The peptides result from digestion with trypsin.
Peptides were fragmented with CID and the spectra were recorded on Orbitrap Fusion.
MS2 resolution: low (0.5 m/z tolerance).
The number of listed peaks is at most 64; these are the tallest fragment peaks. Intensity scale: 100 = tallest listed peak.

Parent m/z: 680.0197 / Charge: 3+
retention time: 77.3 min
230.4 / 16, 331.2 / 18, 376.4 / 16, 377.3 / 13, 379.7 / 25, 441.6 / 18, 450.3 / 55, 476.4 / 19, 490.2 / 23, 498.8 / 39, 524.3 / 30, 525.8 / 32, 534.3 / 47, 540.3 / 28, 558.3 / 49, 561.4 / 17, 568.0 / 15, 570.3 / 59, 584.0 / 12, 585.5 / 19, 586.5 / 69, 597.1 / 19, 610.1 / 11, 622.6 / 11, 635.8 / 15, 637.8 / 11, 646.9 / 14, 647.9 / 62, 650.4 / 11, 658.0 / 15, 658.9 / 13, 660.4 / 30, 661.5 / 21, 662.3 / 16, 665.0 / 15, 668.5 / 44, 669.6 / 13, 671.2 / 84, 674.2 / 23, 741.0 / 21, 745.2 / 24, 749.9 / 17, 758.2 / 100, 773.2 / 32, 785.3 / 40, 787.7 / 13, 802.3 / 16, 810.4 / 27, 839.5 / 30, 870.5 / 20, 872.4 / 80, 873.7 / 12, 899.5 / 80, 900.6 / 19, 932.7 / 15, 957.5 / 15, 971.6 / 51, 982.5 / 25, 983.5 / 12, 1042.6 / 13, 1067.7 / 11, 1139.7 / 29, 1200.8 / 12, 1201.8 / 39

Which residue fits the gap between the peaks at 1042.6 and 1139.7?
Gap of 97.1 observed, consistent with residue mass 97.1 for proline (P).

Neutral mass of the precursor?
Take the m/z, subtract 1.00728, multiply what remains by 3, and you get 2037.037 Da.

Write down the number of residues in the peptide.
A total of 15 residues.

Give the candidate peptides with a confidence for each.
(+229.16)-AEQINNPAVNPHYWR - 99%

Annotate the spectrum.
331.2: y4^2+, 379.7: y5^2+, 498.8: b7^2+, 524.3: y3, 534.3: b8^2+, 540.3: b3-18, 558.3: b3, 570.3: y9^2+, 584.0: b9^2+, 671.2: b4, 674.2: precursor-18^3+, 741.0: y12^2+, 758.2: y5 or b12^2+, 785.3: b5, 839.5: b13^2+, 872.4: y6, 899.5: b6, 900.6: b6 M+1, 932.7: b14^2+, 971.6: y7, 1042.6: y8, 1067.7: b8, 1139.7: y9

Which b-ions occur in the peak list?
b3, b4, b5, b6, b7, b8, b9, b13 and b14.